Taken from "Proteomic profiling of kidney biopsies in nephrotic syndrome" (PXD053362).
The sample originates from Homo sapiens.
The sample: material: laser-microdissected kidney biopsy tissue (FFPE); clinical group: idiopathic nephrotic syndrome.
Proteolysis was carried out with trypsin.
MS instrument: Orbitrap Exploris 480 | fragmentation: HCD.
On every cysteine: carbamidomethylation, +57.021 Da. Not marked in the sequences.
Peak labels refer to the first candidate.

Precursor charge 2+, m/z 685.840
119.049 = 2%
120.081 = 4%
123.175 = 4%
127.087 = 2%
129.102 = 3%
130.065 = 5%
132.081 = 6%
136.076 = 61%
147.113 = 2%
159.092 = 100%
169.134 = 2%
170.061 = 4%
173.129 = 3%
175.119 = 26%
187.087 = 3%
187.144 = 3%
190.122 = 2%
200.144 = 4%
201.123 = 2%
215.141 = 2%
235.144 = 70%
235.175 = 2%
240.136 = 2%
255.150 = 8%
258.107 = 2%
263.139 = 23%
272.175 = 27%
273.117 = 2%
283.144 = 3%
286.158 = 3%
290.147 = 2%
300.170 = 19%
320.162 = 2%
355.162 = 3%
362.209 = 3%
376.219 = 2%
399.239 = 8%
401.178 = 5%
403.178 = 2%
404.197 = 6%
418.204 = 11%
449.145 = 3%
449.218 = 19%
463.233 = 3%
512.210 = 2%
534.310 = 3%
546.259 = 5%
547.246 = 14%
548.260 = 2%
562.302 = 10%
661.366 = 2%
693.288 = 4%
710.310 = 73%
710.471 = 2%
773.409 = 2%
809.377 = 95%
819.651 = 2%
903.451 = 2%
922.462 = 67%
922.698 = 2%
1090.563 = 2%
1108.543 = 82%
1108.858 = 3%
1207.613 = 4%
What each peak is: 159.092: Imm-W, 809.377: y6, 1108.543: y8, 710.310: y5, 235.144: a2, 922.462: y7, 136.076: Imm-Y, 272.175: internal WL-CO, 175.119: y1, 263.139: b2, 300.170: internal WL, 449.218: b3, 547.246: y4, 418.204: y3, 562.302: b4, 399.239: internal VWL, 546.259: y8-NH3++, 401.178: y3-NH3, 1207.613: y9, 693.288: y5-NH3, 534.310: a4, 290.147: y2, 258.107: internal EQ, 661.366: b5, 273.117: y2-NH3
Plausible peptides:
#1 YVWLVYEQDR [0.99]
PTMs: none; Chemical formula: C65H91N15O18; Calculated mass: 1369.6667 Da; Intensity explained: 87%; Cleavages seen: 9 of 9